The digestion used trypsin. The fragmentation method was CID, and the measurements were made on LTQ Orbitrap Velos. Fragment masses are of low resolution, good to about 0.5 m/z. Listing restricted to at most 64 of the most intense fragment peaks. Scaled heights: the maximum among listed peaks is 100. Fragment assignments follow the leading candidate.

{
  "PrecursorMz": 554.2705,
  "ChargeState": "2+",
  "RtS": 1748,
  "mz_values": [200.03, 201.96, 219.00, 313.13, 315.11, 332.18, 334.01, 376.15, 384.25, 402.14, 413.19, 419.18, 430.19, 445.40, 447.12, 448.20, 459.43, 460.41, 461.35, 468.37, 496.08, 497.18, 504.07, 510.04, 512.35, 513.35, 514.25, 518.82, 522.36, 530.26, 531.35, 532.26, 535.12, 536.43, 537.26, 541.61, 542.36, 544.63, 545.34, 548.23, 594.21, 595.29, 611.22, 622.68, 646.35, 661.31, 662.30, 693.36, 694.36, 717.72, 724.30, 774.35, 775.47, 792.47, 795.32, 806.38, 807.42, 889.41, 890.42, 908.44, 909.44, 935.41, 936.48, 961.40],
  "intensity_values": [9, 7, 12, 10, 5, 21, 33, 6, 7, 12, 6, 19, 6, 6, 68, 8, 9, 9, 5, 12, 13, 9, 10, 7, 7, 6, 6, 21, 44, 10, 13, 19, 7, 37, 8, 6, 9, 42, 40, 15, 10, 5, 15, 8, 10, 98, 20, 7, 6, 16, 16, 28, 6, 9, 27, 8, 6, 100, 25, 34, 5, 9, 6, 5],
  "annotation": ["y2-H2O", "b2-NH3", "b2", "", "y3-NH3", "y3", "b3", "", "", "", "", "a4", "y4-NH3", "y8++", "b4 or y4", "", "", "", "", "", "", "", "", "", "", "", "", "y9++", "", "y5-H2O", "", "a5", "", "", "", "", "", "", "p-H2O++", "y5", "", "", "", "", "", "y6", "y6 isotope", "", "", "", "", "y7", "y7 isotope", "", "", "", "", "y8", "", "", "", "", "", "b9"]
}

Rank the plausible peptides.
#1 AM(ox)DLITDNAK: almost certain, 99%

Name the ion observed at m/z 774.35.
The ion y7 gives the peak at m/z 774.35; it corresponds to the last 7 residues (LITDNAK), charge 1+.